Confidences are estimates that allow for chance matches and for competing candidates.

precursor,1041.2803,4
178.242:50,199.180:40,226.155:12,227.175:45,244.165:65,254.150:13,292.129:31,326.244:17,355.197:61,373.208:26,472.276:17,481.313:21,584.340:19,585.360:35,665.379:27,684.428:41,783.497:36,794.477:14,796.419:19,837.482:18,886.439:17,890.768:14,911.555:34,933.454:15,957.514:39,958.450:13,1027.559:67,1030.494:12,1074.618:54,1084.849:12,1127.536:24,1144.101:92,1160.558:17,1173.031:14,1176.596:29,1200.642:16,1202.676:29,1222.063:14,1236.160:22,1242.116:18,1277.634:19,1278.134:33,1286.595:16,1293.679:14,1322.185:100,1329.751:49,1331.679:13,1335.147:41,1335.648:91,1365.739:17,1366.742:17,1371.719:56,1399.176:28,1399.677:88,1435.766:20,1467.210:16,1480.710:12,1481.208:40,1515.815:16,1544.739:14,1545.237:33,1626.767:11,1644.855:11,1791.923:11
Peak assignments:
m/z 199.180: a(2)
m/z 226.155: y(2)-H2O
m/z 227.175: b(2)
m/z 244.165: y(2)
m/z 326.244: b(3)
m/z 355.197: y(3)-H2O
m/z 373.208: y(3)
m/z 472.276: y(4)
m/z 585.360: y(5)
m/z 684.428: y(6)
m/z 783.497: y(7)
m/z 911.555: y(8)
m/z 1074.618: y(9)
m/z 1176.596: b(19)++
m/z 1202.676: y(10)
m/z 1242.116: b(20)++
m/z 1277.634: b(21)++
m/z 1278.134: b(21)++ 13C
m/z 1335.147: b(22)++
m/z 1335.648: b(22)++ 13C
m/z 1365.739: y(11)
m/z 1366.742: y(11) 13C
m/z 1399.176: b(23)++
m/z 1399.677: b(23)++ 13C
m/z 1480.710: b(24)++
m/z 1481.208: b(24)++ 13C
m/z 1544.739: b(25)++
m/z 1545.237: b(25)++ 13C
Best candidate: ILVLDDTNHER(cit)ERLEQLFEMADQYQYQVVLVEPK
Est. probability: 25%
Other candidates: ILVLDDTN(deam)HERERLEQLFEMADQYQYQVVLVEPK (confidence 25%); ILVLDDTNHERERLEQ(deam)LFEMADQYQYQVVLVEPK (confidence 25%); ILVLDDTNHERER(cit)LEQLFEMADQYQYQVVLVEPK (confidence 10%)
Precursor neutral mass: 4161.092 Da

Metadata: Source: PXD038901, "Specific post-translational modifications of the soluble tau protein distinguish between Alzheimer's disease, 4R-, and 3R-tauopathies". The biological source of the sample is Homo sapiens. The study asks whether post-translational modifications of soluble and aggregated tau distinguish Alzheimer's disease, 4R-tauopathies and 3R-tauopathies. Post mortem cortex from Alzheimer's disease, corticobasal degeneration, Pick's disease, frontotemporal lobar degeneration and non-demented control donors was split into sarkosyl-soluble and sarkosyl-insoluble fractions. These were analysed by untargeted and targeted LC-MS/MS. Digestion enzyme: trypsin. These are HCD spectra acquired on Orbitrap Fusion Lumos.